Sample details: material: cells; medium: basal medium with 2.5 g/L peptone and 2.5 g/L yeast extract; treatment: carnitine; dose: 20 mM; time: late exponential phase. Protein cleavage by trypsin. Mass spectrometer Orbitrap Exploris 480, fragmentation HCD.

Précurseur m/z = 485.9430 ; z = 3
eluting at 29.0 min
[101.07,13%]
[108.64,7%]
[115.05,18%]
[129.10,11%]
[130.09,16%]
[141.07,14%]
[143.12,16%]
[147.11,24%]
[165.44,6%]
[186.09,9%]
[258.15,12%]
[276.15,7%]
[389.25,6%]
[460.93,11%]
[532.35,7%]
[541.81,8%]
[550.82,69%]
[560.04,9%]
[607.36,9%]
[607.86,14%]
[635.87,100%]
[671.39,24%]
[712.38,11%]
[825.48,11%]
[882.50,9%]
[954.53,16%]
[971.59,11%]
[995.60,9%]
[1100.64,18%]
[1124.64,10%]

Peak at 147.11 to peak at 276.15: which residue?
The residue mass of glutamate (E) is 129.04, which matches the gap of 129.04.

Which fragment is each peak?
147.11 [y1] | 276.15 [y2] | 389.25 [y3] | 971.59 [y8] | 1100.64 [y9] | 550.82 [y9^2] | 607.36 [y10^2] | 635.87 [y11^2] | 671.39 [y12^2] | 115.05 [b2] | 186.09 [b3] | 129.10 [y1-H2O] | 130.09 [y1-NH3] | 258.15 [y2-H2O] | 541.81 [y9-H2O^2]

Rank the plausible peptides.
GGAGIEALRLELEK
Conf.: 0.99

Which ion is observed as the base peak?
The ion y11^2 gives the peak at m/z 635.87; it corresponds to the last 11 residues (GIEALRLELEK), charge 2+.

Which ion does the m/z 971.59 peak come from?
The peak at m/z 971.59 belongs to y8, i.e. the last 8 residues (ALRLELEK), charge 1+.

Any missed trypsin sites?
Missed cleavages: 1; C-terminal to R9.

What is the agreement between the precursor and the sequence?
Against the calculated m/z of 485.9437, the error is -1.5 ppm.